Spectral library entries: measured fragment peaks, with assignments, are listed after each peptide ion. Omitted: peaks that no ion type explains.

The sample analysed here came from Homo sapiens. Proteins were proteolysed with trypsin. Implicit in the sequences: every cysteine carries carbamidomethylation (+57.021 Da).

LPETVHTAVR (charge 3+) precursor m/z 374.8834
(274.189,3) y2;
(283.163,3) y5-H2O++;
(292.172,4) y5++;
(320.172,5) int. TVH-H2O;
(333.188,13) y6-NH3++;
(338.183,8) int. TVH;
(345.224,9) y3;
(409.220,5) int. VHTA;
(428.261,6) y4-H2O;
(429.244,3) y4-NH3;
(446.273,100) y4;
(505.266,5) y9++;
(565.327,5) y5-H2O;
(583.330,54) y5;
(664.392,4) y6-H2O;
(682.401,12) y6;
(783.450,16) y7;
(894.477,4) y8-H2O;
(912.494,16) y8
How sure: very high, 99%